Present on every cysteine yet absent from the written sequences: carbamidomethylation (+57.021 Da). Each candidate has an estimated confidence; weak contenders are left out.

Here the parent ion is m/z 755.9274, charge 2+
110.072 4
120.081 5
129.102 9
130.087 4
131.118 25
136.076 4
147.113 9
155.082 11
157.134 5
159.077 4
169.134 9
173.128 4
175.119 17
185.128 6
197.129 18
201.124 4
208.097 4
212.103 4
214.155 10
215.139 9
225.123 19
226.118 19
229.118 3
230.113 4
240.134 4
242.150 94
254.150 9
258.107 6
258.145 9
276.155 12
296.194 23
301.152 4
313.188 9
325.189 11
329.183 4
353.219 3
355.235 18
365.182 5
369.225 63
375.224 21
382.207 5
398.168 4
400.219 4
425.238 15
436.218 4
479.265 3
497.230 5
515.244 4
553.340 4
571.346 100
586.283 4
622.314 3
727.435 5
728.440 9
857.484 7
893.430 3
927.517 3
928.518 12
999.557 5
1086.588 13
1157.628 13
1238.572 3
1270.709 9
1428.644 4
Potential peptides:
1. IQIASAAEGVPVVEK (confident)
Mass error: -0.0 ppm
Intensity explained: 60%
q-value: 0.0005
Matched peaks:
mz,ion
129.102,y1-H2O
130.087,y1-NH3
147.113,y1
157.134,int(IA-CO)
159.077,int(AS)
169.134,int(VP-CO)
185.128,int(IA)
197.129,int(VP)
201.124,int(VE-CO)
212.103,int(ASA-H2O)
214.155,a2
225.123,b2-NH3
229.118,int(VE)
230.113,int(ASA)
242.150,b2
254.150,int(GVP)
258.107,int(AEG)
258.145,y2-H2O
276.155,y2
296.194,int(VPV)
301.152,int(ASAA)
313.188,int(QIA)
353.219,int(GVPV)
355.235,b3
375.224,y3
400.219,int(QIAS)
425.238,int(PVVE)
553.340,y5-H2O
571.346,y5
727.435,y7
927.517,y9

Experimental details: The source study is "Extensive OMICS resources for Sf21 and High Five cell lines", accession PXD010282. Species in the dataset: Spodoptera frugiperda and Trichoplusia ni. Conditions of this sample: strain: Sf21; material: cells; extract: tryptic peptides, high pH reversed-phase prefractionated; method: MaxQuant Andromeda peak list, HCD FTMS. Digestion of the proteins employed trypsin. Fragments with a clear isotope pattern were recalculated as singly charged ions.